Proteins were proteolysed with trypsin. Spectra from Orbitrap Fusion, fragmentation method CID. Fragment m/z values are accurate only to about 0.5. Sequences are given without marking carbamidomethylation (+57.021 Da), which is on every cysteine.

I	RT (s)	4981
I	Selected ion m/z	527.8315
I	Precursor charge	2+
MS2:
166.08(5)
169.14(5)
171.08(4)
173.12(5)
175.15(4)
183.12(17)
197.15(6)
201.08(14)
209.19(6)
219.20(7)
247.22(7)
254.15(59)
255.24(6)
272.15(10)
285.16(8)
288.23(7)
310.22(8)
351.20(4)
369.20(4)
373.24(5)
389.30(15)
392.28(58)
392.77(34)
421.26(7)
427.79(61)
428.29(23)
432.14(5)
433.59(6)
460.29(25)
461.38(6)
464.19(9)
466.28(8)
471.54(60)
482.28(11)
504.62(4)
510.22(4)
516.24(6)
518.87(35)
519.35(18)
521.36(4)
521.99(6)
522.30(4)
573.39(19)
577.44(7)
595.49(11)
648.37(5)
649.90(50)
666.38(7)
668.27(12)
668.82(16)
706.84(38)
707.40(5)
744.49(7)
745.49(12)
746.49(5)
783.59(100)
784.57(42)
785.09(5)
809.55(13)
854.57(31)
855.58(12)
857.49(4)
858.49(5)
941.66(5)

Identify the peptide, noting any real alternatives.
LSAPILATIR, very strong, 99%

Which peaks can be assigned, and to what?
173.12: a2
175.15: y1
183.12: b2-18
201.08: b2
254.15: b3-18
272.15: b3
288.23: y2
351.20: b4-18
369.20: b4
389.30: y3
392.28: y7^2
427.79: y8^2
460.29: y4
461.38: y4 iso1
471.54: y9^2
482.28: b5
518.87: prec-18^2
573.39: y5
577.44: b6-18
595.49: b6
648.37: b7-18
666.38: b7
783.59: y7
784.57: y7 iso1
854.57: y8
855.58: y8 iso1
941.66: y9